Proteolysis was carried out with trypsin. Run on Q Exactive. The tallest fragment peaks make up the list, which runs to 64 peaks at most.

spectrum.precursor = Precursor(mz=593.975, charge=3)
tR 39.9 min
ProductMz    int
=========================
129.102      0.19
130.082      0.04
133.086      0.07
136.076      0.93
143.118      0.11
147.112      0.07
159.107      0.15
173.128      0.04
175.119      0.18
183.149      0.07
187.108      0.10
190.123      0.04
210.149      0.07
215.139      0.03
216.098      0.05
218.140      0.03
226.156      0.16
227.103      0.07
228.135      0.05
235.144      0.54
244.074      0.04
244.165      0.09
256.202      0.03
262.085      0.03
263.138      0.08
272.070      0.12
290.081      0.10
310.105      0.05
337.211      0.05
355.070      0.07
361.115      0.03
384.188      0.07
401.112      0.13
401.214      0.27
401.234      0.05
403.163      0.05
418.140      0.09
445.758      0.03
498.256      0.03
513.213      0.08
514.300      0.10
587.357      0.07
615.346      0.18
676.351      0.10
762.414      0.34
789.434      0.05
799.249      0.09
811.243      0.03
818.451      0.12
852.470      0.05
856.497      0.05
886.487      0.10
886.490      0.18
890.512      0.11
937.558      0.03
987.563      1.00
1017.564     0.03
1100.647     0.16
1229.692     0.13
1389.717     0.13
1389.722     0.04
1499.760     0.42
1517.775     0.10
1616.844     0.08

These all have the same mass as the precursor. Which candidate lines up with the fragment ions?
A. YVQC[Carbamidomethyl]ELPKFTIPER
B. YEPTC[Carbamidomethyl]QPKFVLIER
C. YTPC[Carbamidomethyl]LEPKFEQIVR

Candidate A. Number of matched b and y ions: 14 for A, 2 for B and 2 for C.

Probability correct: 0.99
Peak identities:
136.076: Y immonium
175.119: y1
215.139: internal-TI
226.156: internal-PK
227.103: internal-PE
228.135: internal-VQ
235.144: a2
262.085: internal-C[Carbamidomethyl]E-28
263.138: b2
272.070: internal-C[Carbamidomethyl]E-18
290.081: internal-C[Carbamidomethyl]E
384.188: y3-17
401.214: y3
403.163: internal-C[Carbamidomethyl]EL
418.140: internal-QC[Carbamidomethyl]E
445.758: y7(2+)
514.300: y4
587.357: internal-PKFTI
615.346: y5
762.414: y6
890.512: y7
987.563: y8
1100.647: y9
1229.692: y10
1389.722: y11
1499.760: y12-18
1517.775: y12
1616.844: y13